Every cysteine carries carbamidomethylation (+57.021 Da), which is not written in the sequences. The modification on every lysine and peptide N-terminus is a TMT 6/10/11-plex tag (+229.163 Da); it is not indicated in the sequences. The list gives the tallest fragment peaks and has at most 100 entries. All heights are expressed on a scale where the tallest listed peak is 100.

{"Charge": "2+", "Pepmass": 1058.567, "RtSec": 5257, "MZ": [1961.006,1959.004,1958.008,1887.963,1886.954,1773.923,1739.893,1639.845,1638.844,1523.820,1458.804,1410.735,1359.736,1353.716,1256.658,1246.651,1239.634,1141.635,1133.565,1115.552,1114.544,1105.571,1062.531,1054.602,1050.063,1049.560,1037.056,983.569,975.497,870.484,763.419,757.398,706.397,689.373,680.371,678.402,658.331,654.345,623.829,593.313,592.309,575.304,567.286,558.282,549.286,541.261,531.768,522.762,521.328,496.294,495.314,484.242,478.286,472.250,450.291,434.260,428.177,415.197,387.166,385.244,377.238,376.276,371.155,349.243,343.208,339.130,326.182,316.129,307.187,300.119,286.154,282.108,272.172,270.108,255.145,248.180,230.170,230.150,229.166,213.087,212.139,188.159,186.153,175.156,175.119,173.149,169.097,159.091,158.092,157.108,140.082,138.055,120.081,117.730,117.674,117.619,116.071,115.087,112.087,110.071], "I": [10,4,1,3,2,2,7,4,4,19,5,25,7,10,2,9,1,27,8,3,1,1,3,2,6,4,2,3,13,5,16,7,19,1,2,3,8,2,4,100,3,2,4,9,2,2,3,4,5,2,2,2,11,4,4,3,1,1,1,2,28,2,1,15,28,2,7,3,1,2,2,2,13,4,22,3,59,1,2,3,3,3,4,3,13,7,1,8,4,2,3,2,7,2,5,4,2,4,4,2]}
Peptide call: FTDIGPDSALIVWEAPR
How sure: almost certain, 99%
Modifications: only the fixed ones | Chemical formula: C95[13C]4H151N22[15N]O28 | Calculated monoisotopic mass: 2115.1203 Da | Intensity explained: 82% | Source protein: Fibronectin (FN1, I3J5Q9) | Location: 964-980 | Measured neutral mass: 2115.119 Da
Ions assigned: 175.119 y1, 272.172 y2, 343.208 y3, 472.250 y4, 658.331 y5, 757.398 y6, 870.484 y7, 983.569 y8, 1054.602 y9, 1141.635 y10, 1256.658 y11, 1353.716 y12, 1410.735 y13, 1523.820 y14, 1638.844 y15, 1739.893 y16, 377.238 b1, 478.286 b2, 593.313 b3, 706.397 b4, 763.419 b5, 975.497 b7, 1062.531 b8, 1133.565 b9, 1246.651 b10, 1359.736 b11, 1458.804 b12, 1773.923 b14, 157.108 y1-H2O, 158.092 y1-NH3, 255.145 y2-NH3, 326.182 y3-NH3, 1239.634 y11-NH3, 575.304 b3-H2O, 1115.552 b9-H2O, 349.243 a1, 450.291 a2, 678.402 a4, 1105.571 a9, 1049.560 p-H2O^2, 1050.063 p-NH3^2, 169.097 int AP, 213.087 int PD, 270.108 int GPD, 282.108 int PDS-H2O, 286.154 int VW, 300.119 int PDS, 316.129 int WE, 371.155 int PDSA, 385.244 int SALI, 387.166 int WEA, 415.197 int VWE, 484.242 int PDSAL, 112.087 imm R-NH3, 120.081 imm F, 159.091 imm W, 230.170 tag ion, 1639.845 y15 iso1

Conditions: The sample derives from Oreochromis niloticus niloticus. Nile tilapia were infected with a virulent Streptococcus agalactiae strain (HN016) or its attenuated passage-derived strain (YM001), alongside uninfected controls, to study how the pathogen causes acute meningitis. Host tissues were analysed by TMT-labelled quantitative proteomics with high-pH peptide fractionation. Cleaved with trypsin. Spectra were acquired by HCD fragmentation; the instrument was Q Exactive.